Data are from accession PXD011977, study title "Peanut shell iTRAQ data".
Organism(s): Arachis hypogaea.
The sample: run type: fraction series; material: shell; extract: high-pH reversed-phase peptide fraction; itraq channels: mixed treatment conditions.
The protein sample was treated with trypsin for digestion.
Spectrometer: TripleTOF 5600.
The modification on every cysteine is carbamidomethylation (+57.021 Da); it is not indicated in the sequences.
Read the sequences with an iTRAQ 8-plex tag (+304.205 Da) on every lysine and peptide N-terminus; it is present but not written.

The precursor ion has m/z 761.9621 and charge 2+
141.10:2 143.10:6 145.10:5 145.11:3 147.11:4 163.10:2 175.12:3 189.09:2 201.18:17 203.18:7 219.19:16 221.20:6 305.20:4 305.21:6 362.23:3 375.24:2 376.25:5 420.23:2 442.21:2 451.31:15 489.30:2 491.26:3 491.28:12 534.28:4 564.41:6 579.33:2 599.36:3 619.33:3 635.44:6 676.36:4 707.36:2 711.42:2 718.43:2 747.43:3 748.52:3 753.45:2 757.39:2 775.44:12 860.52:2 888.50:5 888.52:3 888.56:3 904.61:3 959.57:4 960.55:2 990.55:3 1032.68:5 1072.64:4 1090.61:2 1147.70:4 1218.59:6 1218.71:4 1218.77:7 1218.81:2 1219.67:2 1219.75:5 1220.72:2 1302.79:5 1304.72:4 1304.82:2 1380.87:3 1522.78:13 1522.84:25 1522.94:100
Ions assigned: y1 +K = 451.31; y2 +L = 564.41; y3 +A = 635.44; y4 +L = 748.52; y6 +GV = 904.61; y7 +Q = 1032.68; y8 +D = 1147.70; b1 +A = 376.25; b2 +D = 491.28; b3 +Q = 619.33; b4 +G = 676.36; b6 +VL = 888.52; b8 +AL = 1072.64; a6 = 860.52; parent-NH3 2+ = 753.45; parent = 1522.94; intact tag = 305.21
Putative peptide: ADQGVLALK (confident)
Mods: only the fixed ones | Chemical formula: C54[13C]14H119N17[15N]2O19 | Bonds covered: 8 of 8 | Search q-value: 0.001 | Protein: Eukaryotic translation initiation factor 3 subunit H (Ahy_Scaffold8g108563, A0A444WNH7) | Location: 142-150 | Species: Arachis hypogaea | Observed mass: 1521.910 Da | Stretches of unproven order: none